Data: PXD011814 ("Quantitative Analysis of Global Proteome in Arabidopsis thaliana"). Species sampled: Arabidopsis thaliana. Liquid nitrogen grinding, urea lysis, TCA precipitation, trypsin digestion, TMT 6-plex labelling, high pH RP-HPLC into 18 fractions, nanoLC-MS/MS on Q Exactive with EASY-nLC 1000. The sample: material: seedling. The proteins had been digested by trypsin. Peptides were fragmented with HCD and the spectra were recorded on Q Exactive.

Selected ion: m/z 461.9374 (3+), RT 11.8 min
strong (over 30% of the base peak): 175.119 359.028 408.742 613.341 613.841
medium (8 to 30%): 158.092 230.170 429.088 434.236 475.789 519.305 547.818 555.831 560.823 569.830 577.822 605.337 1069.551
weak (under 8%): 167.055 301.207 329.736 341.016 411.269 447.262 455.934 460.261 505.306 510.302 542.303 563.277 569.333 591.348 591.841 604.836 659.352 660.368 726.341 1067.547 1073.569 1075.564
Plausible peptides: {"[+229.1629]-AK[+229.1629]YESTAR": "99%"}
Elemental formula: C55[13C]8H104N14[15N]2O18 | Share of listed intensity explained: 32% | Backbone bonds with an ion: 7 of 7 | Protein's organism: Arabidopsis thaliana | Measured neutral mass: 1382.790 Da
Interpreted peaks: {"y1-NH3": 158.092, "y1": 175.119, "whole tag": 230.170, "b1": 301.207, "b2 2+": 329.736, "b3 2+": 411.269, "y4": 434.236, "parent-H2O 3+": 455.934, "b4 2+": 475.789, "b5-H2O 2+": 510.302, "b5 2+": 519.305, "y7 2+": 542.303, "b6-H2O 2+": 560.823, "y5": 563.277, "b6 2+": 569.830, "y6": 726.341}